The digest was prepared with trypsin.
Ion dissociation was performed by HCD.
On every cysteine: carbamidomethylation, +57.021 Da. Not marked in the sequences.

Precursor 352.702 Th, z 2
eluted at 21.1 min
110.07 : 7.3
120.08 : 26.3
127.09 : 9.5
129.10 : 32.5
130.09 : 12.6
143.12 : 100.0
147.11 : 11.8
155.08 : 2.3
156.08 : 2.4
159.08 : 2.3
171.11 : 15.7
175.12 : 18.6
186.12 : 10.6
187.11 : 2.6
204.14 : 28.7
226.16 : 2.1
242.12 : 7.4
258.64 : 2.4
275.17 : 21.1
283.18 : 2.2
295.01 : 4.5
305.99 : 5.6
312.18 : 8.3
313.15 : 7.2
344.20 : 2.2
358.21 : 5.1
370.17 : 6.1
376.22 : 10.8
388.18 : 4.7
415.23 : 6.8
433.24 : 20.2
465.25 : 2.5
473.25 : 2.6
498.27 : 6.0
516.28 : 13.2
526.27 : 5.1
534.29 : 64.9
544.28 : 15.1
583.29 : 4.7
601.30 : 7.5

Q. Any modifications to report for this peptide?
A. No reportable modification.

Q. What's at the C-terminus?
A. It is lysine (K).

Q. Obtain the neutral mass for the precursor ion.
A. 703.389 Da, the result of (m/z minus 1.00728) times 2.

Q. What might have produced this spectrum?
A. GLTGTAGK, 99%

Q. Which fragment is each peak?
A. 143.12 [a2] | 534.29 [y6] | 129.10 [y1-H2O] | 204.14 [y2] | 275.17 [y3] | 433.24 [y5] | 171.11 [b2] | 516.28 [y6-H2O] | 130.09 [y1-NH3] | 147.11 [y1] | 376.22 [y4] | 186.12 [y2-H2O] | 415.23 [y5-H2O] | 358.21 [y4-H2O] | 187.11 [y2-NH3] | 258.64 [y6-H2O 2+] | 159.08 [internal TG]

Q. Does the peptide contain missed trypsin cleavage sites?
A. Zero.

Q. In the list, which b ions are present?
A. b2.